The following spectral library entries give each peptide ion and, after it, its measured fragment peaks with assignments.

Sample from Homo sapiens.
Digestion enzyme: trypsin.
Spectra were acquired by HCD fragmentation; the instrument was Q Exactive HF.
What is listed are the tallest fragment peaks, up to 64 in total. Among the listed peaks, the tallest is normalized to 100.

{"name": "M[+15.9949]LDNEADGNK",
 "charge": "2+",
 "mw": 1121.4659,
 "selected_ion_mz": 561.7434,
 "MZ": [102.0557, 110.0721, 112.0879, 120.0815, 128.0714, 129.1027, 130.0870, 136.0763, 147.1134, 155.0820, 169.1346, 173.0928, 175.1198, 185.0931, 187.0719, 201.1232, 204.1360, 212.4491, 218.1514, 226.1202, 233.1324, 234.1449, 244.1309, 246.1573, 260.1981, 261.1277, 261.1572, 274.1196, 275.1724, 299.6853, 301.1537, 302.1076, 303.1313, 306.1217, 310.1776, 318.1787, 324.1328, 357.2156, 373.2303, 374.2396, 387.1893, 403.2316, 410.1518, 415.2379, 433.2067, 446.2390, 447.2371, 454.2416, 474.2732, 501.0196, 501.2410, 502.1646, 504.2441, 516.0430, 529.7418, 543.2798, 544.2668, 545.2422, 575.3157, 747.3260, 845.3343, 862.3618, 975.4421, 985.4229],
 "i": [24.7, 21.7, 16.4, 18.6, 10.9, 100.0, 36.2, 11.9, 82.6, 8.8, 22.8, 14.5, 47.8, 9.7, 11.0, 10.2, 18.7, 10.4, 13.4, 16.1, 54.4, 10.9, 12.6, 16.1, 42.7, 16.1, 56.2, 14.5, 13.1, 11.1, 26.6, 17.6, 21.1, 9.9, 16.4, 29.7, 14.5, 9.0, 9.1, 20.3, 9.0, 16.0, 10.1, 9.3, 21.0, 12.1, 19.1, 18.3, 15.6, 15.8, 9.5, 10.1, 16.5, 12.9, 15.2, 43.0, 21.3, 9.3, 9.5, 18.6, 9.6, 35.2, 12.3, 13.9],
 "ion": ["imm(E)", "", "", "", "", "y1-H2O", "y1-NH3", "", "y1", "", "", "", "", "", "", "", "", "", "", "", "a2", "", "y2-NH3", "", "", "b2", "y2", "", "", "", "y3-NH3", "", "", "", "", "y3", "", "", "", "", "", "", "", "", "y4", "", "", "", "", "", "", "", "y5", "", "p-CH4SO 2+", "", "", "", "", "y7", "y8-NH3", "y8", "y9", ""]}
Confidence in the match: 0.99

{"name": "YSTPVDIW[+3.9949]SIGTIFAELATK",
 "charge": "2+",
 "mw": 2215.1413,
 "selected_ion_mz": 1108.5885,
 "MZ": [101.0717, 110.0720, 120.0816, 129.1025, 130.0656, 130.0866, 136.0765, 143.1179, 147.1136, 159.0922, 169.1342, 175.1195, 183.1499, 187.1083, 190.0535, 197.1292, 201.1241, 215.1399, 229.1195, 233.0928, 242.1509, 248.1614, 251.1035, 280.1668, 299.6754, 312.1565, 313.1561, 319.1979, 334.1403, 395.1931, 397.2447, 413.2019, 425.2417, 432.2829, 442.2678, 508.2811, 526.2871, 561.3242, 578.2816, 615.3178, 627.2844, 632.3616, 645.2845, 741.3723, 779.4413, 780.4224, 892.5090, 924.5054, 933.5076, 975.0291, 993.5571, 1050.5865, 1163.6677, 1164.6536, 1250.7034, 1348.7380, 1422.7756, 1423.7551, 1424.7533, 1440.7786, 1442.7639, 1553.8657, 1668.8669, 1669.8728],
 "i": [14.2, 8.9, 37.0, 16.6, 9.1, 9.6, 32.7, 8.3, 18.5, 15.4, 19.9, 17.1, 10.4, 8.2, 8.1, 21.8, 15.2, 10.6, 16.6, 15.3, 9.5, 16.7, 11.2, 14.3, 20.1, 100.0, 12.5, 10.1, 18.6, 14.8, 23.7, 19.2, 36.2, 18.2, 13.0, 8.4, 8.2, 11.3, 9.9, 22.2, 10.0, 19.6, 9.3, 8.4, 29.4, 8.7, 10.3, 8.6, 10.0, 8.6, 12.2, 89.3, 28.2, 21.2, 52.1, 8.7, 9.5, 10.4, 11.0, 63.8, 11.6, 14.4, 15.9, 19.5],
 "ion": ["", "", "imm(F)", "y1-H2O", "", "y1-NH3", "imm(Y)", "", "y1", "imm(W)", "int PV-CO", "", "", "", "", "int PV", "int SI", "int TI", "int DI", "b2-H2O", "", "y2", "b2", "", "", "int PVD", "", "y3", "b3-H2O", "", "", "int TPVD", "int PVDI", "y4", "", "", "", "y5", "", "int PVDIW[+3.9949]", "", "y6", "b6-H2O", "", "y7", "", "y8", "y17-NH3 2+", "", "y18-NH3 2+", "y9", "y10", "y11", "", "y12", "", "y13-H2O", "y13-NH3", "y13-NH3 iso1", "y13", "", "y14", "y15", "y15 iso1"]}
Confidence in the match: 0.90

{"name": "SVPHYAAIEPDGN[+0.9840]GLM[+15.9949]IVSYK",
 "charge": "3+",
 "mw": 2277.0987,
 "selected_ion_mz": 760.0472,
 "MZ": [102.0557, 110.0721, 115.0871, 120.0814, 129.1030, 130.0867, 136.0762, 143.0824, 147.1134, 157.0980, 159.1135, 175.1202, 185.0929, 187.1087, 197.1291, 213.0879, 235.1207, 242.1132, 242.1507, 270.1107, 310.1781, 313.1506, 376.1858, 385.1369, 397.2103, 469.2182, 496.2800, 540.2584, 584.2846, 609.3694, 623.8250, 646.8132, 653.3394, 655.3310, 655.8214, 679.3386, 679.6736, 699.4250, 708.3508, 726.3589, 756.4028, 782.3870, 821.4355, 839.4464, 862.4265, 862.9340, 889.4405, 926.4851, 926.9587, 950.4814, 968.4901, 969.9814, 970.4783, 1018.5064, 1019.0052, 1034.5530, 1041.5366, 1073.5673, 1098.5540, 1149.5812, 1213.5792, 1246.6387, 1310.6416, 1365.6780],
 "i": [46.9, 24.1, 16.3, 38.5, 44.3, 29.1, 60.5, 42.5, 63.3, 32.0, 44.2, 20.7, 51.2, 19.6, 37.5, 64.4, 36.5, 18.6, 27.8, 24.5, 26.3, 27.6, 17.4, 25.5, 80.4, 27.5, 38.5, 59.4, 20.3, 24.9, 29.9, 26.5, 43.8, 27.2, 100.0, 59.1, 91.1, 17.2, 27.9, 70.6, 30.7, 49.7, 22.1, 38.5, 20.7, 34.3, 19.4, 62.7, 50.1, 17.4, 63.1, 58.7, 88.4, 64.7, 97.3, 22.7, 19.3, 23.5, 43.6, 16.9, 36.9, 21.1, 41.9, 23.5],
 "ion": ["imm(E)", "imm(H)", "int AA-CO", "", "y1-H2O", "y1-NH3", "imm(Y)", "int AA", "y1", "", "a2", "", "int PD-CO", "b2", "int VP", "int PD", "int PH", "", "", "int PDG", "y2", "", "", "int PDGN[+0.9840]", "y3", "", "y4", "int PHYAA", "b5", "y5", "y12-CH4SO 2+", "y12-H2O 2+", "", "b6", "y12 2+", "", "", "", "b7-H2O", "b7", "y6", "", "b8-H2O", "b8", "", "", "", "", "", "b9-H2O", "b9", "", "", "", "", "y10-CH4SO", "y9", "", "y10", "y11-CH4SO", "y11", "y12-CH4SO", "y12", ""]}
Confidence in the match: 0.95

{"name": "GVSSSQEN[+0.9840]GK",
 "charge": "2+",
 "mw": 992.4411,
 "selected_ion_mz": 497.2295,
 "MZ": [110.0722, 119.3204, 127.8851, 129.1028, 129.1125, 136.0768, 147.0768, 147.1135, 157.0981, 164.5353, 187.1088, 198.9241, 204.1351, 212.2874, 212.3076, 283.0950, 299.6766, 299.7110, 310.1800, 311.1813, 318.7929, 319.1629, 320.7956, 338.8071, 347.2944, 360.5668, 365.7935, 384.7906, 389.7161, 402.8002, 403.7712, 407.7274, 410.1715, 421.7816, 423.7234, 424.7318, 425.7375, 430.7390, 434.7144, 440.7237, 442.7395, 448.2084, 452.7257, 460.8193, 478.8280, 479.0172, 482.7196, 623.0338, 663.2988, 750.3243, 819.3568, 837.3631],
 "i": [4.6, 4.5, 4.5, 75.9, 6.7, 6.9, 4.9, 14.9, 13.6, 4.6, 8.3, 4.6, 13.3, 5.6, 11.7, 4.8, 7.9, 6.6, 8.3, 20.4, 5.9, 9.8, 9.7, 10.3, 5.3, 6.2, 5.9, 64.6, 12.3, 87.5, 14.9, 24.8, 4.9, 20.9, 9.1, 17.5, 100.0, 9.3, 52.9, 21.8, 37.3, 7.1, 66.9, 6.2, 11.9, 6.1, 6.3, 5.3, 18.0, 7.2, 5.5, 32.1],
 "ion": ["", "", "", "a2", "", "", "", "y1", "b2", "", "y2-NH3", "", "y2", "", "", "", "", "", "", "", "", "y3", "", "", "", "", "", "", "", "", "", "", "", "", "", "", "", "", "", "", "", "y4", "", "", "", "", "", "", "y6", "y7", "y8-H2O", "y8"]}
Confidence in the match: 0.99